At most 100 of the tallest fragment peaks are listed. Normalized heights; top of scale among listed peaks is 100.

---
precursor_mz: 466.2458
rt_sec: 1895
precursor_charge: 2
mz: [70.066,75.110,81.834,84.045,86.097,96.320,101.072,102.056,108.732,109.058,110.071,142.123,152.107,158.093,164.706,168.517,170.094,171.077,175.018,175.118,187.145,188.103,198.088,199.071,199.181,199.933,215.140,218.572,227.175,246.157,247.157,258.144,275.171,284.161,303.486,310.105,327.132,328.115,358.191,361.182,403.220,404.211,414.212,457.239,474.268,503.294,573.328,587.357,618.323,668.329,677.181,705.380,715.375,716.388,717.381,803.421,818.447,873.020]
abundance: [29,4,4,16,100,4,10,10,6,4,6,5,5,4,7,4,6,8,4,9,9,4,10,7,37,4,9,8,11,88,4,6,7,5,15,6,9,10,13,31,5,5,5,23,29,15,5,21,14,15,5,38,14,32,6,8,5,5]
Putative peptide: QSELLDAR (firm, 99%)
PTMs: none | Precursor mass error: -0.0 ppm | Backbone bonds with an ion: 7 of 7 | From protein: Drosophila dodeca-satellite protein 1 (Dp1, Q9U982) | Position in protein: 151-158
Interpreted peaks:
  86.097 immonium L/I
  246.157 y2
  199.181 LL-CO internal
  716.388 y6
  361.182 y3
  474.268 y4
  457.239 prec-H2O^2+
  587.357 y5
  84.045 immonium E-H2O
  668.329 b6-H2O
  227.175 LL internal
  198.088 b2-H2O
  101.072 a1
  102.056 immonium E
  328.115 b3-NH3
  327.132 b3-H2O
  175.118 y1
  803.421 y7
  199.071 b2-NH3
  158.093 y1-NH3
  188.103 a2

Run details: The sample originates from Drosophila melanogaster. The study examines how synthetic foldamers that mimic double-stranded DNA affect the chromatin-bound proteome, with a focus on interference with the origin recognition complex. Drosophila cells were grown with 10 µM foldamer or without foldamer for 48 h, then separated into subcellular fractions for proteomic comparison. Cells were separated with a subcellular protein fractionation kit with an adapted MNase step, then digested by iST with SP3. Peptides were run on nanoLC C18 with a 50-min gradient and DDA on a Q Exactive HF or Orbitrap Exploris 480. Sample details: material: cultured cells; medium: Schneider's Drosophila medium; time: 48 h. Digest: trypsin. The fragmentation method was HCD, and the measurements were made on Q Exactive HF.